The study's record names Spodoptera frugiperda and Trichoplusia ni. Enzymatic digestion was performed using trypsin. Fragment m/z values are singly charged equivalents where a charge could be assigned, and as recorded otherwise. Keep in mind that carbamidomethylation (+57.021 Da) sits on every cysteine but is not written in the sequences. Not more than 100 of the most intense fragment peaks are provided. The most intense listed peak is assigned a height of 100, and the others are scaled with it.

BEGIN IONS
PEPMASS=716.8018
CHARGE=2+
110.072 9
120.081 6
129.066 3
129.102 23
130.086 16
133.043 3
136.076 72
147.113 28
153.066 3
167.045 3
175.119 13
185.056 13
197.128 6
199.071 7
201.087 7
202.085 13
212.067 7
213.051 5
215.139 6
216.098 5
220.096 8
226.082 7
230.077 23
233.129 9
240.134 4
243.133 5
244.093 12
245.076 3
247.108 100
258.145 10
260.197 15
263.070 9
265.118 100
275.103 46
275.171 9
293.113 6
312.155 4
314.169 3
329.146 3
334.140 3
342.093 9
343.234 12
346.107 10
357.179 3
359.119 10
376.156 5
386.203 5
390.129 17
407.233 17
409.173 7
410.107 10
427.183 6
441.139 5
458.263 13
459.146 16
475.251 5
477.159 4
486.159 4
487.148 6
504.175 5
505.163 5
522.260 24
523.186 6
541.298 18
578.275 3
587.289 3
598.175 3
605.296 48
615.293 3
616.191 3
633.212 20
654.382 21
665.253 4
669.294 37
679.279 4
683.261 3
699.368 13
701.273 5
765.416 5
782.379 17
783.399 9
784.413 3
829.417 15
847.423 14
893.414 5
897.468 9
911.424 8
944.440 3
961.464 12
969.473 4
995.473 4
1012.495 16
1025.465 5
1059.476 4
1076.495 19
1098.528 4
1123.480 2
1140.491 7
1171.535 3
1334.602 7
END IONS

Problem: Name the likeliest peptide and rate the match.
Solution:
1. EYDNEIM(+15.99)DM(+15.99)LK, confident, 99%

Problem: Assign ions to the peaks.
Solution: 265.118 -> a_2, 136.076 -> immonium Y, 605.296 -> y_5-CH4SO, 275.103 -> b_2-H2O, 669.294 -> y_5, 147.113 -> y_1, 522.260 -> y_4, 129.102 -> y_1-H2O, 633.212 -> b_5-H2O, 1076.495 -> y_9-CH4SO, 407.233 -> y_3, 782.379 -> y_6, 390.129 -> b_3-H2O, 130.086 -> y_1-NH3, 260.197 -> y_2, 847.423 -> y_7-CH4SO, 458.263 -> y_4-CH4SO, 961.464 -> y_8-CH4SO, 343.234 -> y_3-CH4SO, 359.119 -> int. DNE, 410.107 -> int. M(+15.99)DM(+15.99), 911.424 -> y_7, 1140.491 -> y_9, 293.113 -> b_2, 523.186 -> int. IM(+15.99)DM(+15.99), 376.156 -> int. IM(+15.99)D, 1025.465 -> y_8, 504.175 -> b_4-H2O, 893.414 -> y_7-H2O, 357.179 -> int. NEI

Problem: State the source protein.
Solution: Succinate dehydrogenase assembly factor 2, mitochondrial (LOC118263284, A0A9R0CVY1, Spodoptera frugiperda), residues 119 to 129; number of other genes with the same peptide: 2.

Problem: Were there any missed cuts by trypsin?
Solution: None present.

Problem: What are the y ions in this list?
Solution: y1, y2, y3, y4, y5, y6, y7, y8 and y9.

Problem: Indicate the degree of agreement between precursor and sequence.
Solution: Error in ppm: -0.5 (calculated m/z 716.8022).